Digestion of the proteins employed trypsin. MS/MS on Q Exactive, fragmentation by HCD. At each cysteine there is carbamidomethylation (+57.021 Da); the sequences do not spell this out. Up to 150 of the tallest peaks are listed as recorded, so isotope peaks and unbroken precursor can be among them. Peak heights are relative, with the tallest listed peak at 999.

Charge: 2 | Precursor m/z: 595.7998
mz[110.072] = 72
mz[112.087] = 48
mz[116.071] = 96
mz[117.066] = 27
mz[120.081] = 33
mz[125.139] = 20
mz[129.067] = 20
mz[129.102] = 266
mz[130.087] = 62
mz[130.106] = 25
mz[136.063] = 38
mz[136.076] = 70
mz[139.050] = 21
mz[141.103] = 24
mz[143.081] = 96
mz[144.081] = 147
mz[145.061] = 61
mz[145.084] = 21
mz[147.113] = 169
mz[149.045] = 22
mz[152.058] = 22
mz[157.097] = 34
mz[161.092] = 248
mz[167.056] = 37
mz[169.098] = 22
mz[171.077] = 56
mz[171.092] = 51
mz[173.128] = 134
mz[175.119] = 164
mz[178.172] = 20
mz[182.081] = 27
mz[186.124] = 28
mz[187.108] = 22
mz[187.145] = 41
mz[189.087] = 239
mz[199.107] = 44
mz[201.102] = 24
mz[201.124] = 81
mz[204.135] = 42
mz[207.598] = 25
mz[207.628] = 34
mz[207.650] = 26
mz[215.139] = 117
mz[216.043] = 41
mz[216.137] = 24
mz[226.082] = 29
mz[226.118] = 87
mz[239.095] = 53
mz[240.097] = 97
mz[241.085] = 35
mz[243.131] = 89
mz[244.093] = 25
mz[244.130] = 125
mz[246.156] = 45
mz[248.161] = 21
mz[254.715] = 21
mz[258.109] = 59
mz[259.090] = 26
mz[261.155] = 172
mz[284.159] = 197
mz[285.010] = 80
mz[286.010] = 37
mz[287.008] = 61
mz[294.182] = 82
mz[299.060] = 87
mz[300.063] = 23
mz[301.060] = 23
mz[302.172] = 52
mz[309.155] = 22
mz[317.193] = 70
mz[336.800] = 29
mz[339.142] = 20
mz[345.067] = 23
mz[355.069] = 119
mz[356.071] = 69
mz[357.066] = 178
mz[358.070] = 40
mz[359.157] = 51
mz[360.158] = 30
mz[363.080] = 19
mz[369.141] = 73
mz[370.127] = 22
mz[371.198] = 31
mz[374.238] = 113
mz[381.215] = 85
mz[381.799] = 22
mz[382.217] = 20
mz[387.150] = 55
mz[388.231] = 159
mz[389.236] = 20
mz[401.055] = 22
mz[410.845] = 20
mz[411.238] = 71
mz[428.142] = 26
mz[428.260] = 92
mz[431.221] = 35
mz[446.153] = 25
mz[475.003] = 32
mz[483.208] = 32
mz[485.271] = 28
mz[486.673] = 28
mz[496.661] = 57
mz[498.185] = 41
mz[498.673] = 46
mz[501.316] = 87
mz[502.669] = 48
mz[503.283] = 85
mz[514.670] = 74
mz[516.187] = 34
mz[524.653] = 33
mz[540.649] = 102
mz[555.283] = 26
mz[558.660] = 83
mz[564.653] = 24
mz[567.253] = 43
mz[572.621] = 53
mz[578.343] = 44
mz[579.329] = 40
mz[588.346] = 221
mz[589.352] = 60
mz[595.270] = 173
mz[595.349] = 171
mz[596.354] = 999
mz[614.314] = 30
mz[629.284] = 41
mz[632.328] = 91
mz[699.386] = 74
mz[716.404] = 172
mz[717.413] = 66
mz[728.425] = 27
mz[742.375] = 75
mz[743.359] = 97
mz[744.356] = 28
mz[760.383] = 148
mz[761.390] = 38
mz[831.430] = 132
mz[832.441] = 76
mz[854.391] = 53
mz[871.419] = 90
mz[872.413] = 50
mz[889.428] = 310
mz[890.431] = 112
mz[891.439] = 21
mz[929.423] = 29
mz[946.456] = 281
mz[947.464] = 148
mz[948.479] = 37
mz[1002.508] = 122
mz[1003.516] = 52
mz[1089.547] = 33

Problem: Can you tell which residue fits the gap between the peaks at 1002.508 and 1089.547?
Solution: Peak-to-peak difference 87.039; matches serine (S), residue mass 87.032.

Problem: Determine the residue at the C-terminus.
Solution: Lysine, symbol K.

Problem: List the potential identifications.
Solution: {"TSIEQEELNK": "firm"}

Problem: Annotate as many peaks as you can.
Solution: 129.102 y1-H2O; 130.087 y1-NH3; 130.106 y1-H2O M+1; 147.113 y1; 161.092 a2; 171.077 b2-H2O; 189.087 b2; 244.130 y2-NH3; 261.155 y2; 284.159 b3-H2O; 302.172 b3; 369.141 EQE-H2O internal; 374.238 y3; 387.150 EQE internal; 431.221 b4; 485.271 y4-H2O; 503.283 y4; 614.314 y5-H2O; 632.328 y5; 742.375 y6-H2O; 743.359 y6-NH3; 760.383 y6; 761.390 y6 M+1; 871.419 y7-H2O; 889.428 y7; 890.431 y7 M+1; 891.439 y7 M+2; 1002.508 y8; 1003.516 y8 M+1; 1089.547 y9

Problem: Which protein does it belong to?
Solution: Histidine kinase/HSP90-like ATPase domain-containing protein (BJF96_g10073, A0AA44W839), residues 257 to 266 (not unique: other genes encoding it, 1).